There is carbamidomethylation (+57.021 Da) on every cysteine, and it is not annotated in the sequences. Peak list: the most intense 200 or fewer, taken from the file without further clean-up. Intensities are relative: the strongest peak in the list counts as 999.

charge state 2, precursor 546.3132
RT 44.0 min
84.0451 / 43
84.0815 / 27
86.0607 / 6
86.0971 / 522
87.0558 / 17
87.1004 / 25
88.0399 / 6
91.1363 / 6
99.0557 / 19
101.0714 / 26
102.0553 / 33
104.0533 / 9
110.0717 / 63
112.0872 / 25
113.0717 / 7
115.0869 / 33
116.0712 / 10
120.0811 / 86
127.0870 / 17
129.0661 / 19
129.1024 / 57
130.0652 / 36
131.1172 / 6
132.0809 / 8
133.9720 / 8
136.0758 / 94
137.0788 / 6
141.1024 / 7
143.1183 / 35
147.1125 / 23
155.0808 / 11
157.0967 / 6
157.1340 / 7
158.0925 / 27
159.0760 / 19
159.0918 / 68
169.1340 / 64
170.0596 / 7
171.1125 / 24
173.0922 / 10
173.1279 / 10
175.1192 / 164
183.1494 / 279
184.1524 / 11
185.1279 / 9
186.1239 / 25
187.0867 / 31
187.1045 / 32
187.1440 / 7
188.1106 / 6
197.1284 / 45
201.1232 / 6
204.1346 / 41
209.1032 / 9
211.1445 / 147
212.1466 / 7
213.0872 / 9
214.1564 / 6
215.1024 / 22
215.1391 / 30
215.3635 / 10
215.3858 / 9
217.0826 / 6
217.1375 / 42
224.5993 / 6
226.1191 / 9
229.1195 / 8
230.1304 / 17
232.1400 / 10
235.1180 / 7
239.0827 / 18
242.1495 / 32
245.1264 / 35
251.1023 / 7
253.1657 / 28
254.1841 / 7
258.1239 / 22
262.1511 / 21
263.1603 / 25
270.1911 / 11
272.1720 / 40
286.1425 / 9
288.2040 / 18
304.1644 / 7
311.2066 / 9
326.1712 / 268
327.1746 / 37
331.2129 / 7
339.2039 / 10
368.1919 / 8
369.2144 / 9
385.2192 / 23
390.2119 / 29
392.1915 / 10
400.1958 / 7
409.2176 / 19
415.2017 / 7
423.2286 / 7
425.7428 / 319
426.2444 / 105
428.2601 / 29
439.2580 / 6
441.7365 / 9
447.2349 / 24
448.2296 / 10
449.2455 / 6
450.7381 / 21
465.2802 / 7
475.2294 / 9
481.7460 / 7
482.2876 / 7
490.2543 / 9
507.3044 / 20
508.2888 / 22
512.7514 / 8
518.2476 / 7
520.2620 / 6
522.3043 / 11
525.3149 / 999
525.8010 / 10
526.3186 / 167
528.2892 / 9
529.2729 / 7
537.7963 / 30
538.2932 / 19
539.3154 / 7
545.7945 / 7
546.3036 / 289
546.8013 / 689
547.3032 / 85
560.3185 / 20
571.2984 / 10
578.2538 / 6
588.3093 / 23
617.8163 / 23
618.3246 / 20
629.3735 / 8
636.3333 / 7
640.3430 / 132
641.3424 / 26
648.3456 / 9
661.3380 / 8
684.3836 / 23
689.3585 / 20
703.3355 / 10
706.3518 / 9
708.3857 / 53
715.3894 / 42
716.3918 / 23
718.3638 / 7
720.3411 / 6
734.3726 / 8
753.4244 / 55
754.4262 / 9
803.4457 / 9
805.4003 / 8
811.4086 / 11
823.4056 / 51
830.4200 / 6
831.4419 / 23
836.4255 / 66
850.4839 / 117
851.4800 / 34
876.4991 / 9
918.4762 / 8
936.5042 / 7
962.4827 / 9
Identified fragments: 175.1192 y1 +R | 331.2129 y3 +GV | 428.2601 y4 +P | 525.3149 y5 +P | 263.1603 y5²⁺ | 640.3430 y6 +D | 753.4244 y7 +L | 850.4839 y8 +P | 425.7428 y8²⁺ | 482.2876 y9²⁺ +L | 129.0661 b2 +AG | 242.1495 b3 +L | 339.2039 b4 +P | 158.0925 y1-NH3 | 508.2888 y5-NH3 | 101.0714 a2 | 214.1564 a3 | 311.2066 a4 | 537.7963 precursor-NH3²⁺ | 127.0870 internal-PG-CO | 129.1024 internal-GV-CO | 143.1183 internal-GL-CO | 155.0808 internal-PG | 157.0967 internal-GV | 171.1125 internal-GL | 183.1494 internal-LP-CO | 201.1232 internal-LD-CO | 211.1445 internal-LP | 213.0872 internal-DP | 229.1195 internal-LD | 326.1712 internal-PLD | 439.2580 internal-LPLD | 86.0971 Imm-L/I | 88.0399 Imm-D | 112.0872 Imm-R-NH3 | 87.1004 Imm-L/I 13C | 184.1524 internal-LP-CO 13C | 212.1466 internal-LP 13C | 327.1746 internal-PLD 13C | 426.2444 y8²⁺ 13C | 526.3186 y5 13C | 538.2932 precursor-NH3²⁺ 13C | 641.3424 y6 13C | 754.4262 y7 13C | 851.4800 y8 13C
Proposed sequence: AGLPLDPPGVR
Conf.: 99%
Calculated monoisotopic mass: 1090.6135 Da; Error: -1.5 ppm; Explained intensity: 55%; Measured neutral mass: 1090.612 Da

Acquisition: The sample under study is from Frankia alni ACN14a. Sample conditions: strain: ACN14a. Proteolytic enzyme: trypsin. Spectra from Q Exactive.